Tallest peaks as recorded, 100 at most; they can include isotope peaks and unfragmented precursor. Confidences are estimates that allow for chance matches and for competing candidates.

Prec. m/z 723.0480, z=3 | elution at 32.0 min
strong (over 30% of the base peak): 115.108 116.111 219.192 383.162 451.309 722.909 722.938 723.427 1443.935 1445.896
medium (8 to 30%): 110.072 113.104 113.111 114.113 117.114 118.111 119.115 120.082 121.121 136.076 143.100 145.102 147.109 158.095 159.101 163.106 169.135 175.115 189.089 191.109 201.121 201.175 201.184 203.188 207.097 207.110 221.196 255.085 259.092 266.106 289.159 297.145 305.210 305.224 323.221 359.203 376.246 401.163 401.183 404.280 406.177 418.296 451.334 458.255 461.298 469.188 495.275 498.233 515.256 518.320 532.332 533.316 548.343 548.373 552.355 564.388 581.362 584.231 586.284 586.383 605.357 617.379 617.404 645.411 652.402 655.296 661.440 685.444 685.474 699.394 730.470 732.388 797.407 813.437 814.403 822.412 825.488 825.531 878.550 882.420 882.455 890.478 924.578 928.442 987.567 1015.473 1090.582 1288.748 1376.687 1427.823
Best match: (+304.21)-VNVLFM(+15.99)QSDGGLAPENR
Assignment confidence: 90%
Calculated mass: 2166.1046 Da
Mass error: +8.1 ppm
Measured neutral mass: 2166.122 Da
Residues whose order the peaks leave open: F5-Q7, D9-L12, P14-E15
Fragment annotation: 113.104 -> reporter ion; 113.111 -> reporter ion; 114.113 -> reporter ion; 115.108 -> reporter ion; 116.111 -> reporter ion; 117.114 -> reporter ion; 118.111 -> reporter ion; 119.115 -> reporter ion; 121.121 -> reporter ion; 158.095 -> y1-NH3; 175.115 -> y1; 289.159 -> y2; 305.210 -> intact tag; 401.183 -> y3-NH3; 404.280 -> b1; 498.233 -> y4-NH3; 515.256 -> y4; 518.320 -> b2; 586.284 -> y5; 617.379 -> b3; 730.470 -> b4; 882.420 -> y16++; 928.442 -> y9; 1015.473 -> y10

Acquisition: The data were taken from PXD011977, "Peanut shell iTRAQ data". Sample organism: Arachis hypogaea. The sample: run type: fraction series; material: shell; extract: high-pH reversed-phase peptide fraction; itraq channels: mixed treatment conditions. Digestion protease: trypsin. Acquisition was done on TripleTOF 5600.